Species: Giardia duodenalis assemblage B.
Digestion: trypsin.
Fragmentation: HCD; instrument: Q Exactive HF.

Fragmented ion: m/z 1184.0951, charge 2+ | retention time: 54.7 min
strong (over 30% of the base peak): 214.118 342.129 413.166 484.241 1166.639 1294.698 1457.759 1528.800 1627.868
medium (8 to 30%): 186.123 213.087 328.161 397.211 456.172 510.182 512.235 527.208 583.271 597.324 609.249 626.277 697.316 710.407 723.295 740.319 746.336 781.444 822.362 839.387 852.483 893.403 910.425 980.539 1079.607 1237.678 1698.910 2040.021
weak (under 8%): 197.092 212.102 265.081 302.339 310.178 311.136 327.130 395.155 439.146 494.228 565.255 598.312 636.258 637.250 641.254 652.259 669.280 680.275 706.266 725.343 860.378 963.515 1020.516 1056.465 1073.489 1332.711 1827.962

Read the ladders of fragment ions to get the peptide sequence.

The precursor at m/z 1184.0951, charge 2+, has a neutral mass of 2366.176 Da.

y ladder as read from the C-terminus, with water plus a proton (19.018) as the base:
y2 310.178: +291.160 = a gap that may be K + Y (this step gives no order)
y3 397.211: +87.033 = S
y4 484.241: +87.030 = S
y5 597.324: +113.083 = L/I
y6 710.407: +113.083 = L/I
y7 781.444: +71.037 = A
y8 852.483: +71.039 = A
y9 980.539: +128.056 = Q
y10 1079.607: +99.068 = V
y11 1166.639: +87.032 = S
y12 1237.678: +71.039 = A
y13 1294.698: +57.020 = G
y14 1457.759: +163.061 = Y
y15 1528.800: +71.041 = A
y16 1627.868: +99.068 = V
y17 1698.910: +71.042 = A
y18 1827.962: +129.052 = E
From the last y ion to the intact peptide (MH+): 539.22 = an open gap

The b-ion series, read from the N-terminus, with a start of 1.007 (one proton):
b2 214.118: +213.111 = a gap that may be G + R, or N + V (this step gives no order)
b3 328.161: +114.043 = N
b(n) 669.280: +341.119 = an open gap
b(n) 740.319: +71.039 = A
b(n) 839.387: +99.068 = V
b(n) 910.425: +71.038 = A
b(n) 1073.489: +163.064 = Y

Across the two ladders, b 328.161 to the complement of y 1827.962: 212.07 = a gap that may be D + P (this step gives no order)

Together the steps give (213.111 Da)N(212.07 Da)EAVAYGASVQAALLSS(291.160 Da), with each open stretch written as its mass. L is written for L/I.

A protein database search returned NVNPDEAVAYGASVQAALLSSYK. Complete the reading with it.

213.111 Da is NV, whose residues add up to 213.111.
212.07 Da is PD, whose residues add up to 212.080.
291.160 Da is YK, whose residues add up to 291.158.
Total: 2366.175 Da calculated, 2366.176 Da from the precursor.

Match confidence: almost certain
Explained peaks: 310.178: y2 | 397.211: y3 | 484.241: y4 | 597.324: y5 | 710.407: y6 | 781.444: y7 | 852.483: y8 | 980.539: y9 | 1079.607: y10 | 1166.639: y11 | 1237.678: y12 | 1294.698: y13 | 1457.759: y14 | 1528.800: y15 | 1627.868: y16 | 1698.910: y17 | 1827.962: y18 | 2040.021: y20 | 1020.516: y20++ | 214.118: b2 | 328.161: b3 | 669.280: b6 | 740.319: b7 | 839.387: b8 | 910.425: b9 | 1073.489: b10 | 963.515: y9-NH3 | 197.092: b2-NH3 | 311.136: b3-NH3 | 652.259: b6-NH3 | 723.295: b7-NH3 | 822.362: b8-NH3 | 893.403: b9-NH3 | 1056.465: b10-NH3 | 186.123: a2 | 212.102: internal NP | 213.087: internal PD | 327.130: internal NPD | 342.129: internal PDE | 413.166: internal PDEA | 456.172: internal NPDE | 512.235: internal PDEAV | 583.271: internal PDEAVA